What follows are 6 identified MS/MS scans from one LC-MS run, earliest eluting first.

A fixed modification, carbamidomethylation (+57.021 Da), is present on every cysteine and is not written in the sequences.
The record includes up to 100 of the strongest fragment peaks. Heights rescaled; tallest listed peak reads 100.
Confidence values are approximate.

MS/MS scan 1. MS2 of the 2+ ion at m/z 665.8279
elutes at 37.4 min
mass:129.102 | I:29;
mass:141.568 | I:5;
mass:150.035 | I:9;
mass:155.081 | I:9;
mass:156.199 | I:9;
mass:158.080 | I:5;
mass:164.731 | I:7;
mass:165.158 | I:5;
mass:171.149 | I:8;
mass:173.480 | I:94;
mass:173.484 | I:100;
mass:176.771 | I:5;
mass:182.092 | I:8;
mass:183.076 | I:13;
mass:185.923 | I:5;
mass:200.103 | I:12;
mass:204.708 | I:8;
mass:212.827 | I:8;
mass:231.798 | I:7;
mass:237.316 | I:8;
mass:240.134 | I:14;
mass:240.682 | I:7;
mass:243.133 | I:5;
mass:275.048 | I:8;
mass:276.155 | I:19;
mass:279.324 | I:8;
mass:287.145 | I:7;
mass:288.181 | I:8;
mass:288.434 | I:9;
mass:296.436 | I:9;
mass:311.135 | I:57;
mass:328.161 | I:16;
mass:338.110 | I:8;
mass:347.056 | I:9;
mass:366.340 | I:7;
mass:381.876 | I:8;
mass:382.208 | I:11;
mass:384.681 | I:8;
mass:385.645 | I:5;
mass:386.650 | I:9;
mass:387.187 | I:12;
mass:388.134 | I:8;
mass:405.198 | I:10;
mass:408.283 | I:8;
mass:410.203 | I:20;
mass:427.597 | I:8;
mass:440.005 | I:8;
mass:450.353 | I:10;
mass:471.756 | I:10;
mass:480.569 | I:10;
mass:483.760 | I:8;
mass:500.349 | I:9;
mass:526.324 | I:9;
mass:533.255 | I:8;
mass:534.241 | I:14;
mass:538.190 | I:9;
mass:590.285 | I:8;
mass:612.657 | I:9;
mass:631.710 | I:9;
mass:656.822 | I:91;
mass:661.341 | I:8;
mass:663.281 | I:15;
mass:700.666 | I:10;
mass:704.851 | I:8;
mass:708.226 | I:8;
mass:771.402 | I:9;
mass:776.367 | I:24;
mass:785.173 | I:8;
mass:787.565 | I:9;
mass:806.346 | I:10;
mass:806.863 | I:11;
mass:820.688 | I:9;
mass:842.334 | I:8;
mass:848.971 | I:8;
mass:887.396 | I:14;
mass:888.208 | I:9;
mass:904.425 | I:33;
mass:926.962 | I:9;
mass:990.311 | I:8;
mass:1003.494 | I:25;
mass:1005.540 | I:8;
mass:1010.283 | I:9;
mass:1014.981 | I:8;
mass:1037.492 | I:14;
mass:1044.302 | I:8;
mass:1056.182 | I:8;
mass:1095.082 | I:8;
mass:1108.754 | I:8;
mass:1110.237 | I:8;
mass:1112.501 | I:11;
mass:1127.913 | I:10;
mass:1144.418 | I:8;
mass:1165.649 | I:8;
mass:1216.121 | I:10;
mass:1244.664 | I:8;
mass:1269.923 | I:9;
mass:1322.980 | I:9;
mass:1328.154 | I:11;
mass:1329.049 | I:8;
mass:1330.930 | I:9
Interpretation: QAQVQIEEEKE (0.99)
Elemental formula: C55H91N15O23
Error: +0.0 ppm
Backbone bonds with an ion: 8 of 10
Neutral mass: 1329.641 Da
Peak identities: [(276.155, "y2"), (405.198, "y3"), (534.241, "y4"), (663.281, "y5"), (776.367, "y6"), (904.425, "y7"), (1003.494, "y8"), (200.103, "b2"), (328.161, "b3"), (387.187, "y3-18"), (887.396, "y7-17"), (182.092, "b2-18"), (183.076, "b2-17"), (311.135, "b3-17"), (410.203, "b4-17"), (1037.492, "b9-18"), (656.822, "precursor-18^2"), (388.134, "int(EEE)")]

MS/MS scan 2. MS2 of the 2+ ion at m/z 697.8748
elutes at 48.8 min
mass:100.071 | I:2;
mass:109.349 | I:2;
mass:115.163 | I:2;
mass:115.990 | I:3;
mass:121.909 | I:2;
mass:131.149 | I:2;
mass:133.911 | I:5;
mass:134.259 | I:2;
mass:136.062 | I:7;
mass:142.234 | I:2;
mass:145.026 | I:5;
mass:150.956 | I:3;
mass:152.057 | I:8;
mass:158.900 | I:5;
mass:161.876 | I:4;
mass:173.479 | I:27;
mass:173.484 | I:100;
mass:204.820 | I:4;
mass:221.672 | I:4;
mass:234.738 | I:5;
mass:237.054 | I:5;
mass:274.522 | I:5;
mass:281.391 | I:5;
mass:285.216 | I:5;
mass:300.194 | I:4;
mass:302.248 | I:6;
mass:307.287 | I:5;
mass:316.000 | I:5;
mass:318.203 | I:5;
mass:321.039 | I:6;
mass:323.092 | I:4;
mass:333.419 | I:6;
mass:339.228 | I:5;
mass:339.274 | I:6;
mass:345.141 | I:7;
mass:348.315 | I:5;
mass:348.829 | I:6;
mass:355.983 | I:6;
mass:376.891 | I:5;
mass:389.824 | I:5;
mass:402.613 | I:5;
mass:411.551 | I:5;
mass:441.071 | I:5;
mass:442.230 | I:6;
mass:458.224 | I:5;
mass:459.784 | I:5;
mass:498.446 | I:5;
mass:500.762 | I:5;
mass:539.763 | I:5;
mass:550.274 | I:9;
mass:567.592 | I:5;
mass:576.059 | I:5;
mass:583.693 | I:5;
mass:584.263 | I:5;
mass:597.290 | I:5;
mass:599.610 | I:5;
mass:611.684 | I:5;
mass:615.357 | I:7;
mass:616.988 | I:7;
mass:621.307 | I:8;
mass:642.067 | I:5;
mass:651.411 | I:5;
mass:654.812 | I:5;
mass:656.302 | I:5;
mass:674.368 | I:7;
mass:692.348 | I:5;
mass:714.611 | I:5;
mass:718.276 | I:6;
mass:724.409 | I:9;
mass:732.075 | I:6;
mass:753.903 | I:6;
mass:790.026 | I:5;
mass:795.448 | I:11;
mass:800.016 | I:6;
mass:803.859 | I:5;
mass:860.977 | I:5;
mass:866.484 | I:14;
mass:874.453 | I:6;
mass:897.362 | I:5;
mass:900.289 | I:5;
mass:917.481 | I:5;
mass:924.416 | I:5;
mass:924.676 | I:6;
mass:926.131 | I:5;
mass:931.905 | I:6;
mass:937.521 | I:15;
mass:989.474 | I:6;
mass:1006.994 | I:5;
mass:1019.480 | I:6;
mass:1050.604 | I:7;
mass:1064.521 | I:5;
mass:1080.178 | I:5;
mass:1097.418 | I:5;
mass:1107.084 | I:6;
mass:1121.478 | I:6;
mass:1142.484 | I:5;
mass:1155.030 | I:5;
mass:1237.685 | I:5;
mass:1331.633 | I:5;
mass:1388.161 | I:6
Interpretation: SAGELAAAGHAAAAVK (0.90)
Elemental formula: C59H99N19O20
Error: +2.6 ppm
Backbone bonds with an ion: 6 of 15
Neutral mass: 1393.735 Da
Peak identities: [(724.409, "y8"), (795.448, "y9"), (866.484, "y10"), (937.521, "y11"), (1050.604, "y12"), (345.141, "b4"), (458.224, "b5"), (539.763, "b13^2"), (300.194, "y3-17"), (989.474, "b12-18")]

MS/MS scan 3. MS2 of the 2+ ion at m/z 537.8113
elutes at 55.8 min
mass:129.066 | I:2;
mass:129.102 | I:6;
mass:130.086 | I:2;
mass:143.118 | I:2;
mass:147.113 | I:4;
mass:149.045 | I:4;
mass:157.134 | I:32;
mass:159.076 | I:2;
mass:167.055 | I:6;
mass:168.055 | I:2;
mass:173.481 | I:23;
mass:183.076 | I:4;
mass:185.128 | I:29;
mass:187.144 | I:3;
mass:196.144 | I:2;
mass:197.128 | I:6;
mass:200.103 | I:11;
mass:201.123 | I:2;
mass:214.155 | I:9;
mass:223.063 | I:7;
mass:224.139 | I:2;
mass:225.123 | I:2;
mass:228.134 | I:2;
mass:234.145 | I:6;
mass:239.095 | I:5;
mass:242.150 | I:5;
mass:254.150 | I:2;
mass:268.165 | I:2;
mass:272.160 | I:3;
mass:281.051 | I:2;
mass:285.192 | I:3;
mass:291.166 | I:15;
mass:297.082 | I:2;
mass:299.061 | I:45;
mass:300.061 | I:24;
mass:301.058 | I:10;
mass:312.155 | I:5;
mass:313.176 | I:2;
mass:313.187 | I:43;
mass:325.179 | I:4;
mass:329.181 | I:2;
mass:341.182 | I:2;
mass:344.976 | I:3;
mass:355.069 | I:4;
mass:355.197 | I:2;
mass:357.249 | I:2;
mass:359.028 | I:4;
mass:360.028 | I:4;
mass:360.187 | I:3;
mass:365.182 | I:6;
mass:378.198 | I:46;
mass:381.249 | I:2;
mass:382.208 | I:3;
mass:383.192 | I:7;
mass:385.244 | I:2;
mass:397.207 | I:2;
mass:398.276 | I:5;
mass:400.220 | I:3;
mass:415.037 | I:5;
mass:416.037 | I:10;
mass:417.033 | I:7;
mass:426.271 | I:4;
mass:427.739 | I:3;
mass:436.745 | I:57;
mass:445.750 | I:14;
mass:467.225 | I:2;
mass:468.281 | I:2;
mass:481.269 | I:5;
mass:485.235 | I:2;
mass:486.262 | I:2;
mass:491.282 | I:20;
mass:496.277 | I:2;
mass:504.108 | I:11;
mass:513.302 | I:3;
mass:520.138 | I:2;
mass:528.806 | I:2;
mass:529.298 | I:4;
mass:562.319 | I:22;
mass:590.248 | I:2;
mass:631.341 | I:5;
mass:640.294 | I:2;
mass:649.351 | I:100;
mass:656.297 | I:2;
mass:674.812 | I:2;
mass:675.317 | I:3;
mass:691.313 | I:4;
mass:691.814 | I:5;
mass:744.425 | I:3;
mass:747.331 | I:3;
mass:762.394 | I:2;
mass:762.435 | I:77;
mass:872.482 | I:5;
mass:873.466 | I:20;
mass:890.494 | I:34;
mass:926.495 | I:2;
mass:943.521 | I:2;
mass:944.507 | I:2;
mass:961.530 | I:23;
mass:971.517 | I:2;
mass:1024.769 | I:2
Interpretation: LAQLSAISGSK (0.99)
Elemental formula: C46H83N13O16
Error: -0.0 ppm
Backbone bonds with an ion: 10 of 10
Neutral mass: 1073.608 Da
Peak identities: [(147.113, "y1"), (234.145, "y2"), (291.166, "y3"), (378.198, "y4"), (491.282, "y5"), (562.319, "y6"), (649.351, "y7"), (325.179, "y7^2"), (762.435, "y8"), (890.494, "y9"), (445.750, "y9^2"), (961.530, "y10"), (481.269, "y10^2"), (185.128, "b2"), (313.187, "b3"), (426.271, "b4"), (513.302, "b5"), (129.102, "y1-18"), (130.086, "y1-17"), (360.187, "y4-18"), (631.341, "y7-18"), (744.425, "y8-18"), (872.482, "y9-18"), (873.466, "y9-17"), (436.745, "y9-18^2"), (943.521, "y10-18"), (944.507, "y10-17"), (496.277, "b5-17"), (157.134, "a2"), (285.192, "a3"), (398.276, "a4"), (528.806, "precursor-18^2"), (529.298, "precursor-17^2"), (159.076, "int(SA)"), (200.103, "int(AQ)"), (201.123, "int(LS)"), (214.155, "int(QL-28)"), (242.150, "int(QL)"), (254.150, "int(LSA-18)"), (272.160, "int(LSA)"), (329.181, "int(QLS)"), (385.244, "int(LSAI)"), (400.220, "int(AQLS)")]

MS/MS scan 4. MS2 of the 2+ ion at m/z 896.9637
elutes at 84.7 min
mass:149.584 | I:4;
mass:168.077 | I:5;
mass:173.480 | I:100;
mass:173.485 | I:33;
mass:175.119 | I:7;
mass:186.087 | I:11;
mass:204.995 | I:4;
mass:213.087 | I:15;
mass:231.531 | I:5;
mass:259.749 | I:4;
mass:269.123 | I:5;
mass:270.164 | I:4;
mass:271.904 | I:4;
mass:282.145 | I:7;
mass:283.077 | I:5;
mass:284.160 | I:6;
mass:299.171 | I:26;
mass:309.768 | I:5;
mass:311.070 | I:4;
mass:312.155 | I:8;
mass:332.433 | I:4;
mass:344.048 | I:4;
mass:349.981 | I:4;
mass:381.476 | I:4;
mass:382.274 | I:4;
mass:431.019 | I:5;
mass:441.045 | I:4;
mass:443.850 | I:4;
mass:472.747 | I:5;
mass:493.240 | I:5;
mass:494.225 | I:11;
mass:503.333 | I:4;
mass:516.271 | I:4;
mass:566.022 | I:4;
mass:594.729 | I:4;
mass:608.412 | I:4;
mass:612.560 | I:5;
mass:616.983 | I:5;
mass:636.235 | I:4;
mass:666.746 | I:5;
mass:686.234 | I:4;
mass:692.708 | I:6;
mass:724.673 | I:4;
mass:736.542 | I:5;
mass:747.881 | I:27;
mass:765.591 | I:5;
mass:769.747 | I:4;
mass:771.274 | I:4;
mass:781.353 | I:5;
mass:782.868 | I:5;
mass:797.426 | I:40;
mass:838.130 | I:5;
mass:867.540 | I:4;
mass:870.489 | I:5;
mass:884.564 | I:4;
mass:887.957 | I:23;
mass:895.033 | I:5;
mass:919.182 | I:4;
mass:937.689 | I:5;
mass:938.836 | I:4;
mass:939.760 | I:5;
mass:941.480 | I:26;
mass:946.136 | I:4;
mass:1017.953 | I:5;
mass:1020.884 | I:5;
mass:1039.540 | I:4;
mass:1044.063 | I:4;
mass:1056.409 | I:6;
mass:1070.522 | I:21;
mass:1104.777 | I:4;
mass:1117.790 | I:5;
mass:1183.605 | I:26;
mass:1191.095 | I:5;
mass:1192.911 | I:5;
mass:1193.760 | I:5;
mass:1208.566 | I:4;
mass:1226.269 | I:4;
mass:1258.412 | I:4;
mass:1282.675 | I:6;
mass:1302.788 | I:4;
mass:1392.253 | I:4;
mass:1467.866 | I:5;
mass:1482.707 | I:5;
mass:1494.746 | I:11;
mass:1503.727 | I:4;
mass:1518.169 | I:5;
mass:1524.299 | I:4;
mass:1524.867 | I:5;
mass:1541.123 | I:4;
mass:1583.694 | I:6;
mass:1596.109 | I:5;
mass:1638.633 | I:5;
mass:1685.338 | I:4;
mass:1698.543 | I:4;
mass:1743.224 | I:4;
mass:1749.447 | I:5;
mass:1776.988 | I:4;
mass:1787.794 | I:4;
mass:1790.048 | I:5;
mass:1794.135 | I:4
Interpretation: QGLPDVLEGSPAGPGGSVR (0.90)
Elemental formula: C76H125N23O27
Error: +0.7 ppm
Backbone bonds with an ion: 8 of 18
Neutral mass: 1791.913 Da
Peak identities: [(175.119, "y1"), (797.426, "y9"), (941.480, "y11"), (1070.522, "y12"), (1183.605, "y13"), (1282.675, "y14"), (1494.746, "y16"), (747.881, "y16^2"), (186.087, "b2"), (299.171, "b3"), (168.077, "b2-18"), (282.145, "b3-17"), (493.240, "b5-18"), (494.225, "b5-17"), (887.957, "precursor-18^2"), (269.123, "int(GPGG)"), (312.155, "int(PDV)")]

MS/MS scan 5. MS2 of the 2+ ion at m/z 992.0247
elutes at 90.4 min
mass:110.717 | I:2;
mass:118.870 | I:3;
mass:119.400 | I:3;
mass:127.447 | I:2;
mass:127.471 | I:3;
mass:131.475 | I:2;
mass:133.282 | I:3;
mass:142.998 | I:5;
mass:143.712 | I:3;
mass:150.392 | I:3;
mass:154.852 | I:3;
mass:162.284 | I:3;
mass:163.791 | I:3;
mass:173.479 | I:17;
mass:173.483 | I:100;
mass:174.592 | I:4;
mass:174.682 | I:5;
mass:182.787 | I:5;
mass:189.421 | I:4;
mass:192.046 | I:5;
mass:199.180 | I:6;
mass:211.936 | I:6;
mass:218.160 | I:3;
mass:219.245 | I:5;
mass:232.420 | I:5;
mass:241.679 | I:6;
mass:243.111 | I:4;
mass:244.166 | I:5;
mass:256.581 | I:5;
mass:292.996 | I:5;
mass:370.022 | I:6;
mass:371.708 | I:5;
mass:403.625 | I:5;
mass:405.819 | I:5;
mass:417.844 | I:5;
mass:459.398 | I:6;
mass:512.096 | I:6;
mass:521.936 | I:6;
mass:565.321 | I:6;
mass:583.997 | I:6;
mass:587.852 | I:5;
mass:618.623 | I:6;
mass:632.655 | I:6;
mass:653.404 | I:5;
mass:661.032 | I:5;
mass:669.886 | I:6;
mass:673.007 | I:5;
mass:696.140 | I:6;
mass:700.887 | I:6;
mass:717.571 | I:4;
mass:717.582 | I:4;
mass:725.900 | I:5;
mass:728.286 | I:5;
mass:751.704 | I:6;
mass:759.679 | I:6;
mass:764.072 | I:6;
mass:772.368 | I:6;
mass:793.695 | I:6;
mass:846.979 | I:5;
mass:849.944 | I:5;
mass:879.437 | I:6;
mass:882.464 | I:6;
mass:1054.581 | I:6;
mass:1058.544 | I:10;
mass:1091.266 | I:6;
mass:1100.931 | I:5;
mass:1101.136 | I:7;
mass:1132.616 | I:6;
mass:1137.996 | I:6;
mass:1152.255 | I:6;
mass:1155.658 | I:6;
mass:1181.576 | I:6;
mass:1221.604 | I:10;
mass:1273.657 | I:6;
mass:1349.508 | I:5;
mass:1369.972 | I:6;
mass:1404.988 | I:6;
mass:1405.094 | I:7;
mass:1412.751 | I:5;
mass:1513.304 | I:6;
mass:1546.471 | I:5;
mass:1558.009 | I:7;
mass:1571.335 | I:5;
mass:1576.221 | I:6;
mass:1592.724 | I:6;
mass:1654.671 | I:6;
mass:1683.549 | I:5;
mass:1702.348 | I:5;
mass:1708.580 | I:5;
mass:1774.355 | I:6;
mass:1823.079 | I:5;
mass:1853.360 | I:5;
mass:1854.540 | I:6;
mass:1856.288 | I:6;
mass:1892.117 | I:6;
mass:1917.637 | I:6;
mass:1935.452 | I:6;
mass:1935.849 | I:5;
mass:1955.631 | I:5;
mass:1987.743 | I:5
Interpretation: ILYSSVVYPHNYGFVPK (0.90)
Elemental formula: C97H139N21O24
Error: +2.4 ppm
Backbone bonds with an ion: 4 of 16
Neutral mass: 1982.035 Da
Peak identities: [(244.166, "y2"), (1058.544, "y9"), (1221.604, "y10"), (1273.657, "b11"), (199.180, "a2")]

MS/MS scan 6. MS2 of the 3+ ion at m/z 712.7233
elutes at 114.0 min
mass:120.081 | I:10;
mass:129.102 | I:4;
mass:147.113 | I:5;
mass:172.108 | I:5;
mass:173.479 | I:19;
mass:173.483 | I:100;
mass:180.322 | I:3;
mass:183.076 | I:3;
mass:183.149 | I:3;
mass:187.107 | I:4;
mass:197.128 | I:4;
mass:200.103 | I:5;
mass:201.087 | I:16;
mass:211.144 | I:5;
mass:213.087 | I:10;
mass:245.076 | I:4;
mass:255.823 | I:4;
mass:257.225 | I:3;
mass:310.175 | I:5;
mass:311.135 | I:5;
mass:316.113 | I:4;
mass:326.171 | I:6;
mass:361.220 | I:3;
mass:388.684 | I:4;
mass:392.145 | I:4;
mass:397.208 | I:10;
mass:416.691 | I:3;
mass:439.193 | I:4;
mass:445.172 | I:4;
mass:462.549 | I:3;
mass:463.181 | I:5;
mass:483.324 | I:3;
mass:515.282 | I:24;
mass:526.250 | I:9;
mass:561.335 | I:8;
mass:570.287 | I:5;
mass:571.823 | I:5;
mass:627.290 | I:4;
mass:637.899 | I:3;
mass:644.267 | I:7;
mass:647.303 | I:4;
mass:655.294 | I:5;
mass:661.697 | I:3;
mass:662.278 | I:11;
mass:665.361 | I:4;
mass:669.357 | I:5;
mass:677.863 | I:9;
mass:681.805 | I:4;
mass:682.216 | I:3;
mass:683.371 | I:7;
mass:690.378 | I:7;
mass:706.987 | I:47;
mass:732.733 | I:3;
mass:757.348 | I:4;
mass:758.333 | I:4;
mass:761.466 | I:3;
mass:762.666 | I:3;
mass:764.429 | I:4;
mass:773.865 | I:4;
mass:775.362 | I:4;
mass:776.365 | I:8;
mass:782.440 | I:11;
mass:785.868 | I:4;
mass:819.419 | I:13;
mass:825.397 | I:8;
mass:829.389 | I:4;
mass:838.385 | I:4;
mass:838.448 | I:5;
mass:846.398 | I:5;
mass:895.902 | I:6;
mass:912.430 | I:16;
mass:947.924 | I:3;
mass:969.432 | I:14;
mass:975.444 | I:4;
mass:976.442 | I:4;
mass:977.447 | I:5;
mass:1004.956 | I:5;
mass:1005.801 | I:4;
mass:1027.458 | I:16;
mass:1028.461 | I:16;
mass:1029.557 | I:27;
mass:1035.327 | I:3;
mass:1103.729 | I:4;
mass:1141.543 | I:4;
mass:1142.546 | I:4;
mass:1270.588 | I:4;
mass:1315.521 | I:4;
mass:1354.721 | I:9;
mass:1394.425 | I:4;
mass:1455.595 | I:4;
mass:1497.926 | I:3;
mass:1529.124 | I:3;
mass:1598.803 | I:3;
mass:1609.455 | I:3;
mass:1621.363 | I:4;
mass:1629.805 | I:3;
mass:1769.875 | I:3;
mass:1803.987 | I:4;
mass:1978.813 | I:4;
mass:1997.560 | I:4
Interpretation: EAGAAGLLVPDLPLEETVSVR (0.99)
Elemental formula: C94H158N24O32
Error: +0.3 ppm
Backbone bonds with an ion: 10 of 20
Neutral mass: 2135.148 Da
Peak identities: [(361.220, "y3"), (561.335, "y5"), (690.378, "y6"), (819.419, "y7"), (1029.557, "y9"), (515.282, "y9^2"), (571.823, "y10^2"), (1354.721, "y12"), (677.863, "y12^2"), (201.087, "b2"), (570.287, "b7"), (683.371, "b8"), (782.440, "b9"), (172.108, "y3-18^2"), (669.357, "y12-17^2"), (183.076, "b2-18"), (311.135, "b4-18"), (439.193, "b6-18"), (665.361, "b8-18"), (764.429, "b9-18"), (200.103, "int(AGA)"), (326.171, "int(PDL)")]

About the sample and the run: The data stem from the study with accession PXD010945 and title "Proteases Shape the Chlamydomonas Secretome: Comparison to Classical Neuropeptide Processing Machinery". The sample comes from Chlamydomonas reinhardtii. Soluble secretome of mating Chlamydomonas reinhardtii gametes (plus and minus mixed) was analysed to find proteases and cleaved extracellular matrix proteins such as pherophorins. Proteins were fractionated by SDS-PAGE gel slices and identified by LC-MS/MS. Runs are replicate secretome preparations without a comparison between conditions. Conditions of this sample: material: soluble secretome of mating gametes; extract: SDS-PAGE gel slice, tryptic digest. Digestion protease: trypsin. Instrument: Orbitrap Fusion (fragmentation by HCD).